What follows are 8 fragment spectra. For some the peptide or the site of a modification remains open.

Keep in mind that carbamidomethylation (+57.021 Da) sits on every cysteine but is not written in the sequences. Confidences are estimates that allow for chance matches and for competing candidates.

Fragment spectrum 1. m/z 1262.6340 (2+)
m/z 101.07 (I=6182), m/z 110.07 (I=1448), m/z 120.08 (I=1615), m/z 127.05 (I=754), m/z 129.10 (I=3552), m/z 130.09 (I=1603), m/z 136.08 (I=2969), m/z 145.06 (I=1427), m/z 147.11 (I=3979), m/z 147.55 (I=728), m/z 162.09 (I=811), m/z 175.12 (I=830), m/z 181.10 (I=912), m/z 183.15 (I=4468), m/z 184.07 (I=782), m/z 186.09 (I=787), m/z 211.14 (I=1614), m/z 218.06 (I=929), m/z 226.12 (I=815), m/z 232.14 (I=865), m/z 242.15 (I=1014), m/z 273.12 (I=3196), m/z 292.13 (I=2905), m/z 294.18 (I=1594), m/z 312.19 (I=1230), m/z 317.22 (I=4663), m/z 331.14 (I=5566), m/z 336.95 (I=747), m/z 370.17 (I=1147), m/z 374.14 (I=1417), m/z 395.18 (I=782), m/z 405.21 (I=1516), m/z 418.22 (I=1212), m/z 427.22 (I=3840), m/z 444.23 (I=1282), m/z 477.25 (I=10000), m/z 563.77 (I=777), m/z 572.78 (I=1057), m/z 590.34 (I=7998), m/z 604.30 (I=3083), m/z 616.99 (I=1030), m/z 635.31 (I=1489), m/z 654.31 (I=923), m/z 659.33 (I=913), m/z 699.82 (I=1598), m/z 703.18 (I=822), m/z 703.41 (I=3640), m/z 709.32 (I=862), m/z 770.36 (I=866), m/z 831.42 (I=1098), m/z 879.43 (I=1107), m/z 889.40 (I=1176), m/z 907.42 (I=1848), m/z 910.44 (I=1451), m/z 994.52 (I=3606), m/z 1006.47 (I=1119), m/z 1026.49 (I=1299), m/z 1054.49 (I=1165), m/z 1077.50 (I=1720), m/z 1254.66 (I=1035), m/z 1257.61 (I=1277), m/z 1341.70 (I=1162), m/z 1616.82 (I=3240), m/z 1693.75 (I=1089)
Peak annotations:
y1 +K: 147.11
y3 +GL: 317.22
y4 +C: 477.25
y5 +L: 590.34
y6 +I: 703.41
y8 +YQ: 994.52
y11 +SFI: 1341.70
b2 +SG: 145.06
b3 +Q: 273.12
b4 +P: 370.17
b8: 770.36
b9 +H: 907.42
b10 +F: 1054.49
y1-H2O: 129.10
y1-NH3: 130.09
b2-H2O: 127.05
b9-H2O: 889.40
b13-H2O 2+: 699.82
a9: 879.43
a10: 1026.49
internal-PL-CO: 183.15
internal-GQ: 186.09
internal-PL: 211.14
internal-CG: 218.06
internal-QP: 226.12
internal-QI: 242.15
internal-YQ: 292.13
internal-PLT-H2O: 294.18
internal-PLT: 312.19
internal-LCG: 331.14
internal-IYQ: 405.21
internal-PLTD: 427.22
internal-ILCG: 444.23
internal-PLTDAH: 635.31
imm(Q): 101.07
imm(H): 110.07
imm(F): 120.08
imm(Y): 136.08
Possible sequences: {"SGQPLTDAHFQSFIYQILCGLK at M+1": 0.60, "SGQPLTDAHFQ(+0.98)SFIYQILCGLK": 0.40}
Either deamidation, or the instrument picked a heavier isotope.
Precursor neutral mass: 2523.253 Da (M+1 peak)

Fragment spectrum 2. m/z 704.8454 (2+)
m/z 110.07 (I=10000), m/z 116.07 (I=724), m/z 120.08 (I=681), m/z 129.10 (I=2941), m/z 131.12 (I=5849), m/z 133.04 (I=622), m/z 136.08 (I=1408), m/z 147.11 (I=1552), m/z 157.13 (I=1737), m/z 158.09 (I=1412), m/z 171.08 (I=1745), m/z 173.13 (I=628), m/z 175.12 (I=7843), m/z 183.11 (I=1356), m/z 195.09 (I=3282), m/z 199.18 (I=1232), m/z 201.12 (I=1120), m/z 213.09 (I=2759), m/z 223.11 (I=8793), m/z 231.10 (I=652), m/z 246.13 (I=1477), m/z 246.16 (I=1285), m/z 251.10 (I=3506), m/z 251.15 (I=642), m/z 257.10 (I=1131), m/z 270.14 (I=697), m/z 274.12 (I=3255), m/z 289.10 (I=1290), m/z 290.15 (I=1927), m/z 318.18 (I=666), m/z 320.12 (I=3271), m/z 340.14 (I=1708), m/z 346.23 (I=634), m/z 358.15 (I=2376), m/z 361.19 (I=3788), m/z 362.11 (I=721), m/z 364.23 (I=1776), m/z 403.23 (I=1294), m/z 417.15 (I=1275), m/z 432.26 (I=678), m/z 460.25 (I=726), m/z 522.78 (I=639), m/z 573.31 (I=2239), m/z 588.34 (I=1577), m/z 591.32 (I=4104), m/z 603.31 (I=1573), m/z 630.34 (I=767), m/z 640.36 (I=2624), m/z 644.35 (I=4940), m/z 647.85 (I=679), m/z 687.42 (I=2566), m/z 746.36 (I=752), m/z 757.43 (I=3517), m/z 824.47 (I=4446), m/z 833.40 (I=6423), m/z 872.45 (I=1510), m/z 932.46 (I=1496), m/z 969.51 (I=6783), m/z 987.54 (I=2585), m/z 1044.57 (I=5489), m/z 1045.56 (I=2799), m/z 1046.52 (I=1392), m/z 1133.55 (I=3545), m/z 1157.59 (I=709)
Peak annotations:
y1 +R: 175.12
y2 +A: 246.16
y6: 573.31
y7 +A: 644.35
y8 +I: 757.43
y9 +D: 872.45
y10 +P: 969.51
y12 +ST: 1157.59
b2 +SY: 251.10
y1-NH3: 158.09
b3-H2O: 320.12
a2: 223.11
imm(Y): 136.08
Possible sequences: {"SYSTPDIAGQAAAR at M+1": 0.99}
Backbone bonds with an ion: 8 of 13 | Precursor neutral mass: 1407.676 Da (M+1 peak)

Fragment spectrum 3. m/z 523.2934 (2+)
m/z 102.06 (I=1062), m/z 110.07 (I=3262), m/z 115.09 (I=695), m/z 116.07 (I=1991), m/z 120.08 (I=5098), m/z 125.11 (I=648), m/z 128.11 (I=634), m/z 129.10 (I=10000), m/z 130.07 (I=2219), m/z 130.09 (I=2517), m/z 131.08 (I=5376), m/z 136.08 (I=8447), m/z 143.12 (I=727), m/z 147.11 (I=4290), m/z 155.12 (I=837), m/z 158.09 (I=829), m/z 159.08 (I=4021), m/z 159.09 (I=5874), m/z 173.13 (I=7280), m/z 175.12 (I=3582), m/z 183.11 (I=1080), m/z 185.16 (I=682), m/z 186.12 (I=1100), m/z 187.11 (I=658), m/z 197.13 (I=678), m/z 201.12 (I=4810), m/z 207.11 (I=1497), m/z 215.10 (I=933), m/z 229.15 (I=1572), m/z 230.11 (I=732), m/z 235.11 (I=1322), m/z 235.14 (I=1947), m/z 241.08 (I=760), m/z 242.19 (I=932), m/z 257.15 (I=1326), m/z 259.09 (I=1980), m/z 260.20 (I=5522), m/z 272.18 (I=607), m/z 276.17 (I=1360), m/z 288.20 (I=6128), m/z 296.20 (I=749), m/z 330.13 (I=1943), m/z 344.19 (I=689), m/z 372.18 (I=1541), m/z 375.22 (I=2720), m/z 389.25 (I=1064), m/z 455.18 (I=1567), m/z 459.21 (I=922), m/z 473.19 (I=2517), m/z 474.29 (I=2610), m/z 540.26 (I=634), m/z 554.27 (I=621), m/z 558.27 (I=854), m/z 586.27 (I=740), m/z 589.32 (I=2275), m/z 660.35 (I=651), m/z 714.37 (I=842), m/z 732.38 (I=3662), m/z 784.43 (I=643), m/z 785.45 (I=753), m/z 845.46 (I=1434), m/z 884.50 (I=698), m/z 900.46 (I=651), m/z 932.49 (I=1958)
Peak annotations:
y1 +K: 147.11
y2 +L: 260.20
y3 +D: 375.22
y4 +V: 474.29
y5 +D: 589.32
y6 +E(+14.02): 732.38
y7 +I: 845.46
y8 +S: 932.49
b2 +LS: 201.12
y1-H2O: 129.10
y1-NH3: 130.09
y2-H2O: 242.19
y6-H2O: 714.37
b2-H2O: 183.11
b3-H2O: 296.20
a2: 173.13
internal-DVD: 330.13
internal-IE(+14.02)D: 372.18
internal-SIE(+14.02)D: 459.21
internal-E(+14.02)DVD: 473.19
Possible sequences: {"LSIE(+14.02)DVDLK": 0.90}
Backbone bonds with an ion: 8 of 8 | Precursor neutral mass: 1044.572 Da

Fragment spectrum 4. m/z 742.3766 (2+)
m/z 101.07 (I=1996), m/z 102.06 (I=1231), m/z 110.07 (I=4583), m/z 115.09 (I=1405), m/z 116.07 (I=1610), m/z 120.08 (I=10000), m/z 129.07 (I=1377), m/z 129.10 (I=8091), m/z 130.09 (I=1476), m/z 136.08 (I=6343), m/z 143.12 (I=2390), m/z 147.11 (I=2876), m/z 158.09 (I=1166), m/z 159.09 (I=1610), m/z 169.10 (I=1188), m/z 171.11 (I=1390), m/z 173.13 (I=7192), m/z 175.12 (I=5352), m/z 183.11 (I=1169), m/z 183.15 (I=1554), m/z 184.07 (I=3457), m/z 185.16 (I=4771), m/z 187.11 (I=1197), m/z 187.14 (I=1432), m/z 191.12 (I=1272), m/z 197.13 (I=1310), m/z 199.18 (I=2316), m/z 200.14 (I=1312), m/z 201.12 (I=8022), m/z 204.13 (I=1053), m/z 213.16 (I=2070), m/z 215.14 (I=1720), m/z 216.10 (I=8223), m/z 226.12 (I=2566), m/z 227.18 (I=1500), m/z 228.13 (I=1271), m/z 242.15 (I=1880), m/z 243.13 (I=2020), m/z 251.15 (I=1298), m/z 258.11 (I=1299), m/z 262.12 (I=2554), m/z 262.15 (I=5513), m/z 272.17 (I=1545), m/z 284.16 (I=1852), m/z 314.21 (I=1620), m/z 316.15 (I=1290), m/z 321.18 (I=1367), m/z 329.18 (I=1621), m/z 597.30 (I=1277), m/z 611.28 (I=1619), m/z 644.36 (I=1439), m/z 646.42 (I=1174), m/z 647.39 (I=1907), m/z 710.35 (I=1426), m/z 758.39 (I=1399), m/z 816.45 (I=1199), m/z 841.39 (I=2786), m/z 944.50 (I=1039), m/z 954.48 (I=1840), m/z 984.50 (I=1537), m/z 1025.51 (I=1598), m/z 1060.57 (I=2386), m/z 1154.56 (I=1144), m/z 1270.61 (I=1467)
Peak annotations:
y1 +R: 175.12
y2 +S: 262.15
y5 +FSD: 611.28
y6 +V: 710.35
y7 +M: 841.39
y8 +I: 954.48
y9 +A: 1025.51
y10 +E: 1154.56
b2 +TN: 216.10
b3 +I: 329.18
y1-NH3: 158.09
imm(E): 102.06
imm(F): 120.08
Possible sequences: {"TNIEAIMVFSDSR at M+1": 0.90}
Backbone bonds with an ion: 9 of 12 | Precursor neutral mass: 1482.739 Da (M+1 peak)

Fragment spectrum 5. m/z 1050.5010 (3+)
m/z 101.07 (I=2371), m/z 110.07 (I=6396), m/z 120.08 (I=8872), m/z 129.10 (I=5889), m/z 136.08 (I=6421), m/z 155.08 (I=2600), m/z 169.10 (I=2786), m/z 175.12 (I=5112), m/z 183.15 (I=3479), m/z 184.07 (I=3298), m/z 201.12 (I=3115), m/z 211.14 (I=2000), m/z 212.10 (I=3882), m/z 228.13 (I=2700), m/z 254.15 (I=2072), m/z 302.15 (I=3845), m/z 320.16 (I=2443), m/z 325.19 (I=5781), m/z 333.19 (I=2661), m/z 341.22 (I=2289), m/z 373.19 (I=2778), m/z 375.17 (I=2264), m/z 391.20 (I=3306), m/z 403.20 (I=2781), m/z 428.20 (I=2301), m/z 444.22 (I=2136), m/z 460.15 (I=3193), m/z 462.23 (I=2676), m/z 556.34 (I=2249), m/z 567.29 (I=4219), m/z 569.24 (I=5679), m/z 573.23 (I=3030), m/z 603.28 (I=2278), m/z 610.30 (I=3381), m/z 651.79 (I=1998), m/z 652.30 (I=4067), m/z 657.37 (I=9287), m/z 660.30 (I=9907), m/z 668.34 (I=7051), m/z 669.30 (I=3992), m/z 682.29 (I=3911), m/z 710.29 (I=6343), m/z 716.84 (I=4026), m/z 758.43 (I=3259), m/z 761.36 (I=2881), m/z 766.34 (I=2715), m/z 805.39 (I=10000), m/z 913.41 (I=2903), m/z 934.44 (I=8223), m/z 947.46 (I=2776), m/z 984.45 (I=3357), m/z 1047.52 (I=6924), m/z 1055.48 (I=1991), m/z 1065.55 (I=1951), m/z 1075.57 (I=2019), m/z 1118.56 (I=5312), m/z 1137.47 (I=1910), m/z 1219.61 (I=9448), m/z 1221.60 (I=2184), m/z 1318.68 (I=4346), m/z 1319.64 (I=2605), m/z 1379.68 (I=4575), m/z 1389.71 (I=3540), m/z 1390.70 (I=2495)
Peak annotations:
y1 +R: 175.12
y6: 652.30
y7 +N: 766.34
y8 +F: 913.41
y9 +A: 984.45
y10 +A: 1055.48
y13 +PLN: 1379.68
b5: 556.34
b18 2+: 1047.52
b20 2+ +AA: 1118.56
y7-NH3 2+: 375.17
internal-PLN: 325.19
internal-NLL: 341.22
internal-PNYLD: 603.28
imm(F): 120.08
imm(Y): 136.08
Possible sequences: {"SKNLLPGMPNYLDYYPLNAAFNGGSFER at M+1": 0.65, "SKNLLPGMPN(+0.98)YLDYYPLNAAFNGGSFER": 0.20}
Either deamidation, or the instrument picked a heavier isotope.
Precursor neutral mass: 3148.481 Da (M+1 peak)

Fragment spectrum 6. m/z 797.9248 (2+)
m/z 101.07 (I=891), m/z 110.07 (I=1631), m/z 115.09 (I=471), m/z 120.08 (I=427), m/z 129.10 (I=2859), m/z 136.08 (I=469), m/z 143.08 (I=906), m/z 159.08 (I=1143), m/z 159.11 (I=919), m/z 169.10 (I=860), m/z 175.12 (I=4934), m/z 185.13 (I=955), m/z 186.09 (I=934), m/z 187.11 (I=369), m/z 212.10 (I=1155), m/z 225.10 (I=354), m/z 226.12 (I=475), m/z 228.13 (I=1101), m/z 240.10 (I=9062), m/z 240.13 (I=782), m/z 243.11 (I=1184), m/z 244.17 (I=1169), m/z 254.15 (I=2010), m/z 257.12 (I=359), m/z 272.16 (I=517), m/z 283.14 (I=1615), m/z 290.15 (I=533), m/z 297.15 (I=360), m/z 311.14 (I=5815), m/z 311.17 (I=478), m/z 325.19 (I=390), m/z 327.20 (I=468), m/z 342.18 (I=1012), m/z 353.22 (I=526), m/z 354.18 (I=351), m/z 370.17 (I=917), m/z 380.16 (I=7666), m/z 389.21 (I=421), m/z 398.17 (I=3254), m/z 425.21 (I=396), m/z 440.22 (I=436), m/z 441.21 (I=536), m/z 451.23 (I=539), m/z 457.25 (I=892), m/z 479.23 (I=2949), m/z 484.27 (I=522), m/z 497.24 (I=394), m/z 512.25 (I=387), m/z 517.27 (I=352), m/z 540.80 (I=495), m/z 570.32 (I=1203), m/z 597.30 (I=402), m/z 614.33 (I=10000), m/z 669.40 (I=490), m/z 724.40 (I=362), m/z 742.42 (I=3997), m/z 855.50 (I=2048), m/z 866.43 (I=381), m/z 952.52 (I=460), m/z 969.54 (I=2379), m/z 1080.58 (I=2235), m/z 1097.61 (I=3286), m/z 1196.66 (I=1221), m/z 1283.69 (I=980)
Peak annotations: none made
Possible sequences: no confident match
Precursor neutral mass: 1593.835 Da

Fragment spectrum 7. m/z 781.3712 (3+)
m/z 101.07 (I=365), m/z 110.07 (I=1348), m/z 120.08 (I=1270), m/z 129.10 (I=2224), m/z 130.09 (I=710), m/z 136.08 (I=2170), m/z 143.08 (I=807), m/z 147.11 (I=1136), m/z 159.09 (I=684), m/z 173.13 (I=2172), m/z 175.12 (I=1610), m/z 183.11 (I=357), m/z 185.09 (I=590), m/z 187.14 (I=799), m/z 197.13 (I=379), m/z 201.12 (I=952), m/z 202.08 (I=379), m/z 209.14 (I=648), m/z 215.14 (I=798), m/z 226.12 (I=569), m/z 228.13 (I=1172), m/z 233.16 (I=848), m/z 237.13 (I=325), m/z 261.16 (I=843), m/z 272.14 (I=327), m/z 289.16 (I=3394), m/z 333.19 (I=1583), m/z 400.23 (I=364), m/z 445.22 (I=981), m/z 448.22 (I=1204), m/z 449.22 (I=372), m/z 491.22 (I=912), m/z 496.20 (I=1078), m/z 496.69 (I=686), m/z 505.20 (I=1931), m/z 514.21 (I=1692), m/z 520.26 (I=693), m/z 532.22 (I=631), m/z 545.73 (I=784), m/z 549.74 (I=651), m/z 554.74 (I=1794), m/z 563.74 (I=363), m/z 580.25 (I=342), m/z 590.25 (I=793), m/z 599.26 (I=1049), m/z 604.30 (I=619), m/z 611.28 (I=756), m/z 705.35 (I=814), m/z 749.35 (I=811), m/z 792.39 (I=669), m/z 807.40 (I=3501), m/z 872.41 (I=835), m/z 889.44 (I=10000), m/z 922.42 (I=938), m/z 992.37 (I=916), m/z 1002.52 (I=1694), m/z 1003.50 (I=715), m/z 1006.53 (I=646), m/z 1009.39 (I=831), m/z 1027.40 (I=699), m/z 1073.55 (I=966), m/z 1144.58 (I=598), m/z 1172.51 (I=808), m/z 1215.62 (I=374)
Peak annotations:
y1 +R: 175.12
y2 +N: 289.16
y4 +SD: 491.22
y5 +L: 604.30
y6 +T: 705.35
y7 +S: 792.39
y8 +P: 889.44
y8 2+: 445.22
y9 +L: 1002.52
y10 +A: 1073.55
y11 +A: 1144.58
y12 +A: 1215.62
b5: 580.25
b10: 1027.40
b10 2+: 514.21
b11 2+ +V: 563.74
b12 2+ +A: 599.26
y2-NH3: 272.14
y8-NH3: 872.41
b10-H2O: 1009.39
b10-H2O 2+: 505.20
b11-H2O 2+: 554.74
b12-H2O 2+: 590.25
a1: 101.07
internal-AA: 143.08
internal-TV-CO: 173.13
internal-TV-H2O: 183.11
internal-PS: 185.09
internal-TL-CO: 187.14
internal-TL-H2O: 197.13
internal-TV: 201.12
internal-TL: 215.14
imm(H): 110.07
Possible sequences: {"QHQDASGSDTVAAALPSTLSDNR at M+1": 0.99}
Backbone bonds with an ion: 13 of 22 | Precursor neutral mass: 2341.092 Da (M+1 peak)

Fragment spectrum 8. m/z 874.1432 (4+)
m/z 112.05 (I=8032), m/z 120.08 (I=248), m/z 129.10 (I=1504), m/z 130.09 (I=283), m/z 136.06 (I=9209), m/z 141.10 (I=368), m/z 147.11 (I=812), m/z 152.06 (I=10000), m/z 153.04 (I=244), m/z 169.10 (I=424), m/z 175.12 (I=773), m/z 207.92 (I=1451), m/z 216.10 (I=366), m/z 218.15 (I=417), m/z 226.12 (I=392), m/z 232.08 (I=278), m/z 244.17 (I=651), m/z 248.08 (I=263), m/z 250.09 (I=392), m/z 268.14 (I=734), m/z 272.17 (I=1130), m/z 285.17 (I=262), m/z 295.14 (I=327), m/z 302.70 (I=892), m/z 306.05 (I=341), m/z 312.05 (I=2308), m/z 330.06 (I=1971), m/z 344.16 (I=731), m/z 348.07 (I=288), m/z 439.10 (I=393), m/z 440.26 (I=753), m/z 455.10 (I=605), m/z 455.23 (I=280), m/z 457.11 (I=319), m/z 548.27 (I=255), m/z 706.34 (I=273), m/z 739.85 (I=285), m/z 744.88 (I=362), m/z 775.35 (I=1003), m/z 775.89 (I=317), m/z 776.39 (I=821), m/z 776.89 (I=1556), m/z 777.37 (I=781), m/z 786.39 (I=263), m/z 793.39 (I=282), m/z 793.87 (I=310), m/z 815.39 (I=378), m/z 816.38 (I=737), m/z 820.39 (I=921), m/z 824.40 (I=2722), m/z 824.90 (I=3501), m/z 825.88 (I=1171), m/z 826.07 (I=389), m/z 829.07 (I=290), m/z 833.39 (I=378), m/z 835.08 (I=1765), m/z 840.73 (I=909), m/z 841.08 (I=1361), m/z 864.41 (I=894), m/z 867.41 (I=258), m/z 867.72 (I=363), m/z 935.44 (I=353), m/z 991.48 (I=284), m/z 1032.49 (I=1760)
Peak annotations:
y1 +K: 147.11
y2 +A: 218.15
y5 +SNE: 548.27
y7 +SA: 706.34
y8 +A: 777.37
y9 +S: 864.41
y10 +A: 935.44
y11 +P: 1032.49
b4: 344.16
y1-H2O: 129.10
y1-NH3: 130.09
Possible sequences: {"GANTPSQNGAAADSASVAKDPSGPQT(+79.97)PASASASNEAK at M+1": 0.40, "GANTPSQNGAAADSASVAKDPS(+79.97)GPQTPASASASNEAK at M+1": 0.10, "GANTPS(+79.97)QNGAAADSASVAKDPSGPQTPASASASNEAK at M+1": 0.10, "GANTPSQNGAAADSAS(+79.97)VAKDPSGPQTPASASASNEAK at M+1": 0.10}
Too few site-determining ions to place the modification firmly.
Precursor neutral mass: 3492.544 Da (M+1 peak)

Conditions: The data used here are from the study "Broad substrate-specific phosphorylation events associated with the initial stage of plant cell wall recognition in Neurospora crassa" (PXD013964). Species of origin: Neurospora crassa. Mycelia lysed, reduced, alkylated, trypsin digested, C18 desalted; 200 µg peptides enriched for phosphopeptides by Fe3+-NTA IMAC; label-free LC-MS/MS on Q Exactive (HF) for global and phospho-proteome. Protease used: trypsin.